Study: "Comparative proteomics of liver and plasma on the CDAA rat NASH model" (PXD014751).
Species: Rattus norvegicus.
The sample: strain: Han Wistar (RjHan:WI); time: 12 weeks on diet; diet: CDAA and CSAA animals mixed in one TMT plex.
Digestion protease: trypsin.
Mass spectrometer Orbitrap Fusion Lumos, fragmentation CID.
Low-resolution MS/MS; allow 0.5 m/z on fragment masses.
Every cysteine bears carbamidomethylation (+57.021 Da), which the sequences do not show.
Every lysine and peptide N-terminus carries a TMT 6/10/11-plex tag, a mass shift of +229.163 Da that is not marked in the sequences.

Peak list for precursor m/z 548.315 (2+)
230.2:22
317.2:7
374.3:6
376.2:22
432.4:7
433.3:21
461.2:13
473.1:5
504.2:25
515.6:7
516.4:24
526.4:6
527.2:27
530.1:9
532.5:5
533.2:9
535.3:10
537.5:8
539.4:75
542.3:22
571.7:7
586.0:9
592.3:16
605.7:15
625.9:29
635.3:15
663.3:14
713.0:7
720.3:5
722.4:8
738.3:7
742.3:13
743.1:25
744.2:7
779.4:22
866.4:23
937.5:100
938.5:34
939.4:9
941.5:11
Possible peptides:
1. SGSMAGK	0.99
Modifications: only the fixed ones; Molecular formula: C40[13C]8H84N10[15N]2O14S; Calculated mass: 1094.6160 Da; Backbone bonds with an ion: 6 of 6; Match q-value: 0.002; Protein's organism: Rattus norvegicus; Observed mass: 1094.615 Da
Fragment ions: 376.2 is y1 | 504.2 is y3 | 635.3 is y4 | 722.4 is y5 | 779.4 is y6 | 317.2 is b1 | 374.3 is b2 | 461.2 is b3 | 592.3 is b4 | 663.3 is b5 | 720.3 is b6 | 433.3 is y2 or a3 | 539.4 is p-H2O^2+